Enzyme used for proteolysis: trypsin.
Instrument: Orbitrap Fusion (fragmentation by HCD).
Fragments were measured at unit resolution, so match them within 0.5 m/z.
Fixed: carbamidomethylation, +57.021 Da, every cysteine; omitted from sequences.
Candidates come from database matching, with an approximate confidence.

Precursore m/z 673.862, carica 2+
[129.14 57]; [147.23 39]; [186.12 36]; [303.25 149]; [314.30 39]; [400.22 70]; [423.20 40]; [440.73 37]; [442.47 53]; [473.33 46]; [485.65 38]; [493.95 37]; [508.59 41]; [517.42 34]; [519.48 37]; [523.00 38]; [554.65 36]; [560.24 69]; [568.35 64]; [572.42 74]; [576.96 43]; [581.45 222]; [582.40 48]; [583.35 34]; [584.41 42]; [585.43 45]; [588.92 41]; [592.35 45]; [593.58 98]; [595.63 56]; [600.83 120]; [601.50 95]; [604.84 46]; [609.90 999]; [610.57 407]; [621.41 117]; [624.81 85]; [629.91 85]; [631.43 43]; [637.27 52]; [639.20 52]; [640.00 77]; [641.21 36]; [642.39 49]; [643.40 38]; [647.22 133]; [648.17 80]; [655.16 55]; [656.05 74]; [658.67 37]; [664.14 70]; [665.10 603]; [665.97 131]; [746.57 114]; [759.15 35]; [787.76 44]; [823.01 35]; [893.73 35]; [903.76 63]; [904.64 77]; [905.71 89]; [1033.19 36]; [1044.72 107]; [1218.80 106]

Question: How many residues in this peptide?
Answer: A total of 13 residues.

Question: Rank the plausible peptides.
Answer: KGPGNFVSAADRK
Probability: 0.99

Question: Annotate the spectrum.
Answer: 147.23 y(1) +K, 303.25 y(2) +R, 560.24 y(5) +AAD, 647.22 y(6) +S, 746.57 y(7) +V, 893.73 y(8) +F, 581.45 y(11)++ +PGN, 1218.80 y(12) +G, 609.90 y(12)++, 186.12 b(2) +KG, 601.50 b(6), 1044.72 b(11), 129.14 y(1)-H2O, 400.22 y(3)-H2O, 584.41 b(6)-NH3, 600.83 b(12)++ or y(12)-H2O++, 665.10 parent-H2O++